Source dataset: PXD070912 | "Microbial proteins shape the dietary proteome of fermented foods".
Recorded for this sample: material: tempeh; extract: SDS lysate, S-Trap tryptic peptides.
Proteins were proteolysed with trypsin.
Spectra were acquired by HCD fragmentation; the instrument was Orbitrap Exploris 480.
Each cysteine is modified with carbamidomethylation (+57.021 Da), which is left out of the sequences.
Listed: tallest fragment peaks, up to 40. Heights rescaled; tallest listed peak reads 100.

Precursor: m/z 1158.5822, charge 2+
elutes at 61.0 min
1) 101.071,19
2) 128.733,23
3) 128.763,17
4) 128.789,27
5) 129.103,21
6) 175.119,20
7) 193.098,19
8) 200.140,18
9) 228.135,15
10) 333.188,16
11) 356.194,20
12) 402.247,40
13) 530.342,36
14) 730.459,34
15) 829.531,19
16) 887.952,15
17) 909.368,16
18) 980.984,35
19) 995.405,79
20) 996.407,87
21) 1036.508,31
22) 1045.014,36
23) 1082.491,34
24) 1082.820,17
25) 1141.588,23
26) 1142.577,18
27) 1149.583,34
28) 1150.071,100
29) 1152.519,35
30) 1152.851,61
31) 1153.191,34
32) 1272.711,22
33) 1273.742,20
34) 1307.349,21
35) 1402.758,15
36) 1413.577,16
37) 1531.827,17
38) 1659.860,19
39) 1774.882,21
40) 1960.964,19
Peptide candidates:
- NLQGEN(deam)EEEDSGAIVTVKGGLR | moderate
Marked peaks:
1150.071	p-NH3++
402.247	y_4
1045.014	y_20++
530.342	y_5
980.984	y_19++
1149.583	p-H2O++
730.459	y_7
1036.508	y_20-NH3++
1774.882	y_17
175.119	y_1
356.194	b_3
829.531	y_8
101.071	immonium Q
1659.860	y_16
1960.964	y_19
200.140	a_2
887.952	y_17++
228.135	b_2